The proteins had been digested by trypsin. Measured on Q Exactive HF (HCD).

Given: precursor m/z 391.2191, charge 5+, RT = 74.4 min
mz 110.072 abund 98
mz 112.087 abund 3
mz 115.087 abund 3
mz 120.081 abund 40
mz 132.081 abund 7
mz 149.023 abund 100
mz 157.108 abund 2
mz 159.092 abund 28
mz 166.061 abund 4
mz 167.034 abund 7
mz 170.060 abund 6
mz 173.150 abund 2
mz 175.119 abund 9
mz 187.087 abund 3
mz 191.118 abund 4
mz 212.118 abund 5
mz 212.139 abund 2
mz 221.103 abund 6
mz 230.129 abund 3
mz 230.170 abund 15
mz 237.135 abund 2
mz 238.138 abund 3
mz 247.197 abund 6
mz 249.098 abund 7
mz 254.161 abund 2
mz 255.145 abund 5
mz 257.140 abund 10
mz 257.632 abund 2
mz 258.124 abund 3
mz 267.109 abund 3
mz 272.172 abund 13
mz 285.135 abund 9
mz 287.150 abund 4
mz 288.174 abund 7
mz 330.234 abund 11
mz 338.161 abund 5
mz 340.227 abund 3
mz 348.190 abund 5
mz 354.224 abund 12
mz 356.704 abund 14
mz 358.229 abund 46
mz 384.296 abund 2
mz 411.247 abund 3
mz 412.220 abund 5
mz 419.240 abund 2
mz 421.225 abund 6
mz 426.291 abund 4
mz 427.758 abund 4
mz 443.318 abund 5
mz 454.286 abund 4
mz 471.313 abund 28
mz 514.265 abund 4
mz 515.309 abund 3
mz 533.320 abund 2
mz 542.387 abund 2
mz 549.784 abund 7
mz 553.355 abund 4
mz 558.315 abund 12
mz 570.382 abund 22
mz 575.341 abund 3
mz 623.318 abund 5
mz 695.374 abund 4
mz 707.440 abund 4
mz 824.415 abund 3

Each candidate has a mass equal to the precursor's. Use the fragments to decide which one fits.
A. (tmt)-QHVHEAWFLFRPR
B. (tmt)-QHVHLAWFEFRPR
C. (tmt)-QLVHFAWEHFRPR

Answer: C, (tmt)-QLVHFAWEHFRPR. For the b and y ions, the match counts are 5 for A, 5 for B and 16 for C.

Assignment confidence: 99%
Interpreted peaks:
- 110.072: H immonium
- 358.229: b1+
- 120.081: F immonium
- 159.092: W immonium
- 471.313: b2+
- 570.382: b3+
- 230.170: whole tag
- 356.704: y5++
- 272.172: y2+
- 558.315: y4-NH3+
- 354.224: b4++
- 330.234: a1+
- 257.140: int. HF-CO
- 175.119: y1+
- 285.135: int. HF
- 288.174: y4++
- 249.098: int. EH-H2O
- 549.784: y8++
- 421.225: y6++
- 443.318: a2+
- 255.145: y2-NH3+
- 412.220: y6-H2O++
- 623.318: y9++
- 348.190: y5-NH3++
- 695.374: y5-NH3+
- 707.440: b4+
- 427.758: b5++
- 454.286: b2-NH3+
- 514.265: y7++
- 553.355: b3-NH3+
- 411.247: y3-NH3+
- 112.087: R-NH3 immonium
- 267.109: int. EH
- 575.341: y4+
- 230.129: int. AW-CO
- 238.138: y5+++
- 824.415: y6-NH3+
- 258.124: int. AW
- 237.135: int. VH
- 157.108: y1-H2O+
- 254.161: y2-H2O+
- 419.240: b5-NH3++
- 542.387: a3+